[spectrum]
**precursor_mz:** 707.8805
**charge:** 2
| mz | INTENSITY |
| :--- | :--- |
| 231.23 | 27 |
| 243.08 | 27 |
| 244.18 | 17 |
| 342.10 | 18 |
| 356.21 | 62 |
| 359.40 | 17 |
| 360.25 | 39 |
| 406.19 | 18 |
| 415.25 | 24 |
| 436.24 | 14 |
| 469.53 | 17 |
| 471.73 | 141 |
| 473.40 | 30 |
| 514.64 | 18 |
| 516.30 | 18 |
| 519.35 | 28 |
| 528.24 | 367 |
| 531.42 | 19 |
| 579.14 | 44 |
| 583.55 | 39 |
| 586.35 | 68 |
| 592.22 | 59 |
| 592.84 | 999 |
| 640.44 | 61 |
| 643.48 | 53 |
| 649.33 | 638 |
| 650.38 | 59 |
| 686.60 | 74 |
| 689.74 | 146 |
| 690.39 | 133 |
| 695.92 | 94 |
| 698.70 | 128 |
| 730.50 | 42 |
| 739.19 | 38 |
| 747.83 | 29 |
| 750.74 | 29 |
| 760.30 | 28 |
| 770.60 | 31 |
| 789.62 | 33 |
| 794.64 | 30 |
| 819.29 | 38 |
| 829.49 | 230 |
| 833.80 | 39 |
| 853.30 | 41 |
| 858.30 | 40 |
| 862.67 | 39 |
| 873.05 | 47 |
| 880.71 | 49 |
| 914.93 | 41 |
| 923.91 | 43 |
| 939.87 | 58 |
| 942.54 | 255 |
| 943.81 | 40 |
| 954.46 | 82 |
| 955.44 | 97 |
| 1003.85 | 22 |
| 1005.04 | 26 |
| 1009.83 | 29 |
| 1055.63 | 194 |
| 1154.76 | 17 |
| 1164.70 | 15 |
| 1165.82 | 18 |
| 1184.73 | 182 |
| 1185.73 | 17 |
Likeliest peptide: [+57.0215]-RGDGAESVIIELV
How sure: uncertain
Competing matches: none close
Observed mass: 1413.746 Da
Annotated peaks:
231.23 → y2+
360.25 → y3+
415.25 → a4+
471.73 → b9++
473.40 → y4+
528.24 → b10++
586.35 → y5+
592.84 → b11++
643.48 → b6+
649.33 → b12++
698.70 → p-H2O++
730.50 → b7+
829.49 → b8+
942.54 → b9+
1055.63 → b10+
1184.73 → b11+
1185.73 → b11+ isotope

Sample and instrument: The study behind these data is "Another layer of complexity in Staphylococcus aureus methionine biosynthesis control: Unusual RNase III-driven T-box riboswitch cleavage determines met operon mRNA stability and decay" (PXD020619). The sample was prepared from Staphylococcus aureus subsp. aureus str. Newman. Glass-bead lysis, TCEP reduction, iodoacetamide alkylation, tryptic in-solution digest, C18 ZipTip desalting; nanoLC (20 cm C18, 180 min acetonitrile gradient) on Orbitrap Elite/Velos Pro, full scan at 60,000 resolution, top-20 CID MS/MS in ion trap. Cleaved with trypsin. Fragment m/z values are accurate only to about 0.5.